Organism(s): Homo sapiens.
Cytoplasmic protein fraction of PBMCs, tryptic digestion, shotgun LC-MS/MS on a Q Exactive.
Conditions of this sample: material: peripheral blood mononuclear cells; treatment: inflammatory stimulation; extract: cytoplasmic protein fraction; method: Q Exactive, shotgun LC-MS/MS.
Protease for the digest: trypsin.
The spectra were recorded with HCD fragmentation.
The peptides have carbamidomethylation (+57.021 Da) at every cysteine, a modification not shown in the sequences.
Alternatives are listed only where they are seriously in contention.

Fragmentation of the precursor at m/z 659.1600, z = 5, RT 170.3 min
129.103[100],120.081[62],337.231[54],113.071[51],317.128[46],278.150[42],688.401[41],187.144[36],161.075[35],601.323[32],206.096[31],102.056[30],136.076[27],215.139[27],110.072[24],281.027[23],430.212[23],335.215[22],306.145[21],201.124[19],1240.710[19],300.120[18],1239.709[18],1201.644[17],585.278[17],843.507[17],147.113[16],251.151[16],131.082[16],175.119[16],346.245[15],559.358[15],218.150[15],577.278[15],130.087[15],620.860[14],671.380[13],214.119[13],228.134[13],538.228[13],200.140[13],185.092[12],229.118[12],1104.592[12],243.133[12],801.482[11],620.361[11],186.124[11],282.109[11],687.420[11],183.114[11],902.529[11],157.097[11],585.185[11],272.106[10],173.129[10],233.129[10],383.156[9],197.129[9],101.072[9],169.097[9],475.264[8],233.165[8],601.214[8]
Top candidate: (+42.01)-M(+15.99)QIFVKTLTGKTITLEVEPSDTIENVKAK [0.90]
PTMs: acetylation on the N-terminus and oxidation on M1
Precursor error: -1.4 ppm
Observed mass: 3290.764 Da
Stretches of unproven order: M1-E18, S20-D21, N25-V26
Ions assigned:
129.103[100] = y_1-H2O,120.081[62] = imm(F),337.231[54] = ?,113.071[51] = ?,317.128[46] = ?,278.150[42] = ?,688.401[41] = y_6,187.144[36] = ?,161.075[35] = ?,601.323[32] = y_11²⁺,206.096[31] = ?,102.056[30] = imm(E),136.076[27] = ?,215.139[27] = ?,110.072[24] = ?,281.027[23] = ?,430.212[23] = ?,335.215[22] = ?,306.145[21] = ?,201.124[19] = y_2-NH3,1240.710[19] = ?,300.120[18] = internal PSD,1239.709[18] = ?,1201.644[17] = y_11,585.278[17] = ?,843.507[17] = ?,147.113[16] = y_1,251.151[16] = ?,131.082[16] = ?,175.119[16] = ?,346.245[15] = y_3,559.358[15] = y_5,218.150[15] = y_2,577.278[15] = ?,130.087[15] = y_1-NH3,620.860[14] = ?,671.380[13] = y_6-NH3,214.119[13] = ?,228.134[13] = ?,538.228[13] = ?,200.140[13] = y_2-H2O,185.092[12] = ?,229.118[12] = ?,1104.592[12] = y_10,243.133[12] = ?,801.482[11] = y_7,620.361[11] = ?,186.124[11] = ?,282.109[11] = internal PSD-H2O,687.420[11] = ?,183.114[11] = ?,902.529[11] = y_8,157.097[11] = ?,585.185[11] = ?,272.106[10] = ?,173.129[10] = ?,233.129[10] = ?,383.156[9] = ?,197.129[9] = ?,101.072[9] = imm(Q),169.097[9] = ?,475.264[8] = ?,233.165[8] = ?,601.214[8] = ?